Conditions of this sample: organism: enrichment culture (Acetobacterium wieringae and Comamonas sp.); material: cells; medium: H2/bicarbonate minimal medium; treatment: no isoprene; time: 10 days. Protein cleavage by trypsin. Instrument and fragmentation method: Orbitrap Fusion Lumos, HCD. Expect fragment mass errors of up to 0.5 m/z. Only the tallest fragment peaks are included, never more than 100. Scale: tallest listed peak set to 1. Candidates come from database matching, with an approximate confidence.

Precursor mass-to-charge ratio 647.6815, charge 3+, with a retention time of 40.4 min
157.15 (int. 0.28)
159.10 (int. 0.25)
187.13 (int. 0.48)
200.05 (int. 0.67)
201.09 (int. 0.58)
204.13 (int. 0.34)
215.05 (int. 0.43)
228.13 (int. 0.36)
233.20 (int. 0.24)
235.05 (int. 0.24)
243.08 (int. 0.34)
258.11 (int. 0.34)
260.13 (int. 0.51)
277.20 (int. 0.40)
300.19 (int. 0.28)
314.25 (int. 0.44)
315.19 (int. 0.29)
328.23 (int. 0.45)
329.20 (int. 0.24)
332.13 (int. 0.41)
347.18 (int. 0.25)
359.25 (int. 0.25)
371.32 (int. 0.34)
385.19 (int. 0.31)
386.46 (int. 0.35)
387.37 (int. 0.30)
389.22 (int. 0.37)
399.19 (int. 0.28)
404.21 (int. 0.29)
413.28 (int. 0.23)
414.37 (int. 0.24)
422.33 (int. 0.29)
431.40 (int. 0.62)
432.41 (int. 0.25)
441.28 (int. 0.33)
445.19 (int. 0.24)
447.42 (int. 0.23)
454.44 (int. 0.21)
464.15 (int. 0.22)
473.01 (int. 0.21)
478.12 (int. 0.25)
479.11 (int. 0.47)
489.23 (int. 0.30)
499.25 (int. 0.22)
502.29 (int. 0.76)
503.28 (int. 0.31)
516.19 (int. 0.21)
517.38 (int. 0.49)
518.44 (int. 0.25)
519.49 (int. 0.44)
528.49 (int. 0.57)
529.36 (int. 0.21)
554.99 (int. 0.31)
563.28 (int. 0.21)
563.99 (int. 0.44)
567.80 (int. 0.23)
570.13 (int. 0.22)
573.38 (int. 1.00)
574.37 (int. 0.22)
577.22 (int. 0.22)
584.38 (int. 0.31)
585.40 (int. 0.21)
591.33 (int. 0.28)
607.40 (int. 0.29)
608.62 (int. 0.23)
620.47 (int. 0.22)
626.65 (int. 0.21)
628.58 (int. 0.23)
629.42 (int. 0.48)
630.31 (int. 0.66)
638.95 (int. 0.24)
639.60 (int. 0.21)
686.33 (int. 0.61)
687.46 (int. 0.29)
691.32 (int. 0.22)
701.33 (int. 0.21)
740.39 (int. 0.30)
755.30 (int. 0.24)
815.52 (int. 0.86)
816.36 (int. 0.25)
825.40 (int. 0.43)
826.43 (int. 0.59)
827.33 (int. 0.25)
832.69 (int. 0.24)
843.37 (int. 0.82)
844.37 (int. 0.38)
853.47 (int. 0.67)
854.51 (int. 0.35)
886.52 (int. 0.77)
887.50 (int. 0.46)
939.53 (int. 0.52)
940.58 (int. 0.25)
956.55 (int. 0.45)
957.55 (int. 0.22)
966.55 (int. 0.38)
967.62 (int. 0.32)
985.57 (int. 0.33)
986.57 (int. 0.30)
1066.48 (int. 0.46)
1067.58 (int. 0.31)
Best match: QLTDNEAAIVAELAAVQGK
Chance of being right: 99%
Other contenders: none
PTMs: none | Molecular formula: C83H141N23O30 | Calculated mass: 1940.0215 Da | Mass error: +0.6 ppm | Cleavages seen: 11 of 18 | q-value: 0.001 | Order not shown by the fragments: Q1-E6, G18-K19
Assigned peaks:
| m/z | ion |
|---|---|
| 573.38 | y6 |
| 815.52 | y8 |
| 843.37 | b8 |
| 886.52 | y9 |
| 502.29 | y5 |
| 431.40 | y4 |
| 686.33 | y7 |
| 528.49 | b10^2 |
| 479.11 | b9^2 |
| 887.50 | y9+i |
| 956.55 | b9 |
| 314.25 | y3-18 |
| 563.99 | b11^2 |
| 332.13 | y3 |
| 844.37 | b8+i |
| 204.13 | y2 |
| 985.57 | y10 |
| 503.28 | y5+i |
| 687.46 | y7+i |
| 816.36 | y8+i |
| 432.41 | y4+i |
| 755.30 | b7-17 |
| 628.58 | b12^2 |
| 413.28 | y4-18 |
| 574.37 | y6+i |
| 957.55 | b9+i |
| 701.33 | b6 |